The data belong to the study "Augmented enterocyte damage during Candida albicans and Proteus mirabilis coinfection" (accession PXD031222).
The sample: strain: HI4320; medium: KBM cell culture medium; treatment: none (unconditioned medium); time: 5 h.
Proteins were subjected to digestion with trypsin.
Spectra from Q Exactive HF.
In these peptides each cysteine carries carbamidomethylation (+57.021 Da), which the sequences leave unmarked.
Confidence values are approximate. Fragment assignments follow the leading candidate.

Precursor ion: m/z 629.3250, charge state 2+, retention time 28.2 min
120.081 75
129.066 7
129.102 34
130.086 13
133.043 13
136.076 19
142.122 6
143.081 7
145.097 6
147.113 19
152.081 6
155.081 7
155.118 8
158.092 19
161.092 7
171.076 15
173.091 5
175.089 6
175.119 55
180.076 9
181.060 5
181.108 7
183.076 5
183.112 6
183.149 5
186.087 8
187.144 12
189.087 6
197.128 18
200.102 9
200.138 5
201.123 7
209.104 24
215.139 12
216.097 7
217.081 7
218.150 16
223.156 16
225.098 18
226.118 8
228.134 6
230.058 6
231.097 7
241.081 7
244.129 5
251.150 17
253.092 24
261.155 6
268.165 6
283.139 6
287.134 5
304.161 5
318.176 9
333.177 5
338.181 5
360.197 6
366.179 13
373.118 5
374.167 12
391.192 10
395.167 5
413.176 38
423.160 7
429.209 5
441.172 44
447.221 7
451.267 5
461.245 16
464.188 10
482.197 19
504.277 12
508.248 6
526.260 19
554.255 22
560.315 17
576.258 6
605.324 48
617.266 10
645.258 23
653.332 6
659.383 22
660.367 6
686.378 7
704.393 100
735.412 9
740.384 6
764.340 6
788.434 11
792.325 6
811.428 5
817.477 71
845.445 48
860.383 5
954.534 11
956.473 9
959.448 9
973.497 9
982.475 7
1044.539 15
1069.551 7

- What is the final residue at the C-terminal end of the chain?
  Residue: arginine (R).

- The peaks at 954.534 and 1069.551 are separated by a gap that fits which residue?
  They sit 115.017 apart, and that matches aspartate (D) (residue mass 115.027).

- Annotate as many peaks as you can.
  {"158.092": "y1-NH3", "161.092": "a2", "171.076": "b2-H2O", "175.119": "y1", "189.087": "b2", "287.134": "y2-NH3", "304.161": "y2", "366.179": "internal-DHL", "374.167": "y3-NH3", "391.192": "y3", "413.176": "a4", "423.160": "b4-H2O", "441.172": "b4", "451.267": "internal-HLVT", "504.277": "y4", "526.260": "a5", "554.255": "b5", "605.324": "y5", "686.378": "y6-H2O", "704.393": "y6", "817.477": "y7", "954.534": "y8", "1069.551": "y9"}

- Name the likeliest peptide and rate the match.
    STDHLVTLSER (confident, 99%)
Probably mixed in: LTAQGEVVTAGGR/2 at m/z 629.84, with b2 215.139, y4 360.197, y5 461.245, y6 560.315, y7 659.383, y9 845.445, y10 973.497, y11 1044.539